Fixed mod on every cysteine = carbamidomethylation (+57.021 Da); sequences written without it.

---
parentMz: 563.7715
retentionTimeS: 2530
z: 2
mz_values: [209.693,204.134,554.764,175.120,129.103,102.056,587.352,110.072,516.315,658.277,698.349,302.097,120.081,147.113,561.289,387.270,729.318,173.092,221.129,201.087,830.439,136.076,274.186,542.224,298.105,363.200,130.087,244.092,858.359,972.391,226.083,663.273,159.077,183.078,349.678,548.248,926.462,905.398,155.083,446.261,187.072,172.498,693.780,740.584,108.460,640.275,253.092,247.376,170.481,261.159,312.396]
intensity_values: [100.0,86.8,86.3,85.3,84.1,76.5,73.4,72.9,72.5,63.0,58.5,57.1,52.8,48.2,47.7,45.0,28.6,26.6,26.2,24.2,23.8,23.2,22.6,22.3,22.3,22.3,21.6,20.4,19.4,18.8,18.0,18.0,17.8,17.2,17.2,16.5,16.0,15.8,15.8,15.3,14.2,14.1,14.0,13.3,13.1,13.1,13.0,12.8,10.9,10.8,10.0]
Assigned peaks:
y1: 147.113
y2: 204.134
y4: 446.261
y5: 561.289
y6: 698.349
y6(2+): 349.678
y8: 926.462
b2: 201.087
y1-H2O: 129.103
y1-NH3: 130.087
b2-H2O: 183.078
b3-H2O: 298.105
b5-H2O: 548.248
b6-H2O: 663.273
b8-H2O: 905.398
a1: 102.056
a2: 173.092
precursor-H2O(2+): 554.764
Imm-H: 110.072
Hits:
1. EADIHDLEGK (prob. 0.50)
2. EADLHDLEGK (prob. 0.50)
Measured neutral mass: 1125.528 Da

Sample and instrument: Source species: Arabidopsis thaliana. The digest was prepared with trypsin. Which instrument and fragmentation? Q Exactive HF and HCD.